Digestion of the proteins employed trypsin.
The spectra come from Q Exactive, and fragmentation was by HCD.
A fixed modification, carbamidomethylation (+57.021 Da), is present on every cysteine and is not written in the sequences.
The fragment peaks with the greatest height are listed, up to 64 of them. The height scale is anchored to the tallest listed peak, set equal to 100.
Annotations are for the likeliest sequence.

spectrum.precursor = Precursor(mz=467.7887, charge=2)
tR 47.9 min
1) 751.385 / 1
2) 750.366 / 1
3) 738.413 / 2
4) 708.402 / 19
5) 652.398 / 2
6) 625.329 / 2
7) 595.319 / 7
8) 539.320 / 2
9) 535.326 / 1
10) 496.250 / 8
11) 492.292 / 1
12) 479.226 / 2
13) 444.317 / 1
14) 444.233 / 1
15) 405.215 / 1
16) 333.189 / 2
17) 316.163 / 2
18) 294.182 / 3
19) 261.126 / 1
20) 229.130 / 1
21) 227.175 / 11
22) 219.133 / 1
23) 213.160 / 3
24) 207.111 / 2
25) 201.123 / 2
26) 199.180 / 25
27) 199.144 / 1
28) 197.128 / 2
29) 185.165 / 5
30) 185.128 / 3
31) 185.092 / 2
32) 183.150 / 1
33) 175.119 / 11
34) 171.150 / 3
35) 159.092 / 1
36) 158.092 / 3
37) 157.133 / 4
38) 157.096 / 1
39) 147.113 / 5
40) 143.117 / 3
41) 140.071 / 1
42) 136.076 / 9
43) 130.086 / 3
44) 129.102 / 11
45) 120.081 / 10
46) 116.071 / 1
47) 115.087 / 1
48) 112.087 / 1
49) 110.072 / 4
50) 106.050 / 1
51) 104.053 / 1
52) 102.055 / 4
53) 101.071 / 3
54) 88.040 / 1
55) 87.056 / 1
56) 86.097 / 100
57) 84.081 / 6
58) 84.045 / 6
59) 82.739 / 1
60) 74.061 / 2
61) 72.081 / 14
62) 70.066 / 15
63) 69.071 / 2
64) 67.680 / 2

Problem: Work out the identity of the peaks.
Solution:
m/z 175.119: y1 +R
m/z 333.189: y3 +SA
m/z 496.250: y4 +Y
m/z 595.319: y5 +V
m/z 708.402: y6 +L
m/z 227.175: b2 +II
m/z 158.092: y1-17
m/z 229.130: y2-17
m/z 316.163: y3-17
m/z 479.226: y4-17
m/z 199.180: a2
m/z 185.165: int(LV-28)
m/z 213.160: int(LV)
m/z 72.081: imm V
m/z 86.097: imm L/I
m/z 112.087: imm R-17
m/z 136.076: imm Y

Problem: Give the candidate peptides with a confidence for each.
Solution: IILVYSAR [98%]

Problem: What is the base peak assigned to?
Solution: The signal at m/z 86.097 is annotated imm L/I: the immonium ion of leucine or isoleucine.

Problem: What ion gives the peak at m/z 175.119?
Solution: At m/z 175.119 the ion is y1, which denotes the last residue (R), charge 1+.